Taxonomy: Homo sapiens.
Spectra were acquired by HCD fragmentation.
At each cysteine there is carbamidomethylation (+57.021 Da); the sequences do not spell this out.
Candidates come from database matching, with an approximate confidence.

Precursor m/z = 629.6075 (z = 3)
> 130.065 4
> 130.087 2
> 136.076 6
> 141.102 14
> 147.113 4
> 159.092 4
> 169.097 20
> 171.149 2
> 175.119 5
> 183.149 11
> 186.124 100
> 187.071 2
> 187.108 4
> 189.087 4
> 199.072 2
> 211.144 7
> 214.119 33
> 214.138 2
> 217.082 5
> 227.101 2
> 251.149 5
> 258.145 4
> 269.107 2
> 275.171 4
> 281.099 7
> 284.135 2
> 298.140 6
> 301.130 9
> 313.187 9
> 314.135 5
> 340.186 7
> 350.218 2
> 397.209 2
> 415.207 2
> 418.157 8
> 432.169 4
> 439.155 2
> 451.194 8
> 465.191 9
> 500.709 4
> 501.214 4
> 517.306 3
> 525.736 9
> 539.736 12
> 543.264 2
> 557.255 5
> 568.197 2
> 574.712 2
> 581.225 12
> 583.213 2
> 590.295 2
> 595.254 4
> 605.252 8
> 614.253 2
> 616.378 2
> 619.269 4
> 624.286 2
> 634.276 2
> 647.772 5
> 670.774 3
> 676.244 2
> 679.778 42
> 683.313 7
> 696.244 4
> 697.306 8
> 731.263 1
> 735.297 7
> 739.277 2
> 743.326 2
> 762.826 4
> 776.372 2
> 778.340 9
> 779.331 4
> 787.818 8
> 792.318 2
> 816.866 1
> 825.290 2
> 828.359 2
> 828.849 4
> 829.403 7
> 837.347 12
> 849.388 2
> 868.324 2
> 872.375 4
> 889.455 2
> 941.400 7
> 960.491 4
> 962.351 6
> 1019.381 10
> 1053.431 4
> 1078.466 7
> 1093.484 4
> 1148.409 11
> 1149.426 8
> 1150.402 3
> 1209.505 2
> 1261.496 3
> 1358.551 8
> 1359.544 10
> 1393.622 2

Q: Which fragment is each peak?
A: 281.099 y(2), 418.157 y(3), 581.225 y(4), 696.244 y(5), 825.290 y(6), 962.351 y(7), 1019.381 y(8), 1148.409 y(9), 574.712 y(9)++, 1261.496 y(10), 1358.551 y(11), 679.778 y(11)++, 787.818 y(13)++, 837.347 y(14)++, 214.119 b(2), 313.187 b(3), 670.774 y(11)-H2O++, 735.297 y(12)-H2O++, 828.359 y(14)-H2O++, 186.124 a(2), 169.097 int VS-H2O, 183.149 int PI-CO, 187.071 int EG, 187.108 int VS, 189.087 int SE-CO, 199.072 int SE-H2O, 211.144 int PI, 217.082 int SE, 227.101 int EP, 269.107 int HM, 301.130 int YH, 314.135 int SEP, 340.186 int EPI, 397.209 int PIEG, 432.169 int YHM, 439.155 int GHED, 136.076 Y immonium, 1359.544 y(11) isotope

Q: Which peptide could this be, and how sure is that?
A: NVVSEPIEGHEDYHMM
Est. probability: 99%

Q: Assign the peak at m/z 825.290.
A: m/z 825.290 represents y(6), namely the last 6 residues (EDYHMM), charge 1+.

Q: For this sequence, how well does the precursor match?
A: Error in ppm: +1.7 (calculated m/z 629.6064).

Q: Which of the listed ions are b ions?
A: b2 and b3.

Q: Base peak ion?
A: The ion observed at m/z 186.124 is a(2). It represents the first 2 residues (NV), charge 1+, minus CO.